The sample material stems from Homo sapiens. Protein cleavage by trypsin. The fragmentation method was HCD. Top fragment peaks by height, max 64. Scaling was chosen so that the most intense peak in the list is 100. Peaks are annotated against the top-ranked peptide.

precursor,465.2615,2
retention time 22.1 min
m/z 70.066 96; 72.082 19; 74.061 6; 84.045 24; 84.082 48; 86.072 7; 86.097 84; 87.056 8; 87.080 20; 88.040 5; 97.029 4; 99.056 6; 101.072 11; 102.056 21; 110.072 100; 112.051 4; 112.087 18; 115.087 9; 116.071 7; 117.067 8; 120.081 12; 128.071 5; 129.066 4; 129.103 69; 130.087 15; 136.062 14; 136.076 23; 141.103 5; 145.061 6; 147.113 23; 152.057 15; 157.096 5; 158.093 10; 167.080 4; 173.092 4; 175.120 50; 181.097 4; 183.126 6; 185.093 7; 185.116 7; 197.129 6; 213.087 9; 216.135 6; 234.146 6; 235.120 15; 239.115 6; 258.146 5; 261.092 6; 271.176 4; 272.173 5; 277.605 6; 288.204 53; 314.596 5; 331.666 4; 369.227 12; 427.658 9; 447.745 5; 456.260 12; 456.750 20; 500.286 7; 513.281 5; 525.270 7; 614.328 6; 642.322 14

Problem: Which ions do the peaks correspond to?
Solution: {"175.120": "y1 +R", "288.204": "y2 +L", "513.281": "b4", "642.322": "b5 +E", "158.093": "y1-NH3", "271.176": "y2-NH3", "614.328": "a5", "456.260": "p-H2O++", "456.750": "p-NH3++", "84.045": "Imm-E-H2O", "86.097": "Imm-L/I", "88.040": "Imm-D", "101.072": "Imm-Q", "102.056": "Imm-E", "112.087": "Imm-R-NH3"}

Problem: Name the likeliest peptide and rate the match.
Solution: RDLQELR (0.90)

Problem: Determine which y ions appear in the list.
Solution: y1 and y2.

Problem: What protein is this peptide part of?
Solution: Testis-specific serine kinase substrate (TSKS, Q9UJT2), residues 381 to 387; number of other genes with the same peptide: 1.

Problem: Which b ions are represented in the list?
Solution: b4 and b5.

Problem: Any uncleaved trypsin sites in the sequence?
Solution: The number of missed sites is 1: after R1.